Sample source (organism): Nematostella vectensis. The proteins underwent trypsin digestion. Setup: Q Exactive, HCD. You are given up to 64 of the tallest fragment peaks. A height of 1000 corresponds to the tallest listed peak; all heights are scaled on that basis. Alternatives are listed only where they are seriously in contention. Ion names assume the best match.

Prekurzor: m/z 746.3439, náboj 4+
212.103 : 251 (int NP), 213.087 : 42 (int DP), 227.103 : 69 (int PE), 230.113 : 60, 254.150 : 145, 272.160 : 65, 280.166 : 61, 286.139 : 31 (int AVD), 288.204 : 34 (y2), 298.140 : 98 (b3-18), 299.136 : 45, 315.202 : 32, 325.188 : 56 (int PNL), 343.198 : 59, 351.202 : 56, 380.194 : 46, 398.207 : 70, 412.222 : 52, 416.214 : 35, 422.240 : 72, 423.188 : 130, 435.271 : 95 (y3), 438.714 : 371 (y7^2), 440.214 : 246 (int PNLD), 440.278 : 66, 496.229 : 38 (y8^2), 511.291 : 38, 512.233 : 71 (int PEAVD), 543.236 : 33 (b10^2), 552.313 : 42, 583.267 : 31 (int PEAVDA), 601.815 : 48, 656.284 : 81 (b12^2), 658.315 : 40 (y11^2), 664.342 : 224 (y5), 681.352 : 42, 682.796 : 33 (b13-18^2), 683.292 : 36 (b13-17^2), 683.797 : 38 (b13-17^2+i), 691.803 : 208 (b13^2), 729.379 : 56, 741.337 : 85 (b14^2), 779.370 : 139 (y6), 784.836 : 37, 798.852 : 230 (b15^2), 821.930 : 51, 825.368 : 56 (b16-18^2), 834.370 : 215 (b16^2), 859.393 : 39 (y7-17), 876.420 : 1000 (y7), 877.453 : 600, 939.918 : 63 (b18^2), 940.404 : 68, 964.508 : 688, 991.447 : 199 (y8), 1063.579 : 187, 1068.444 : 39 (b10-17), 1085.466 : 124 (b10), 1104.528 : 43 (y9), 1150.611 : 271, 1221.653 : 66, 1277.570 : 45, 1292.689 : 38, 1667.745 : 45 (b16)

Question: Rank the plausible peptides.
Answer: LSDGHKSDMNPEAVDAPNLDPDNDFIR (99%)
Likely co-fragmented peptide: LSAASVSPVETYIR/2 at m/z 746.91, with b3 272.16, b4 343.20, y4 552.31, y5 681.35, y8 964.51, y9 1063.58, y10 1150.61, y11 1221.65, y12 1292.69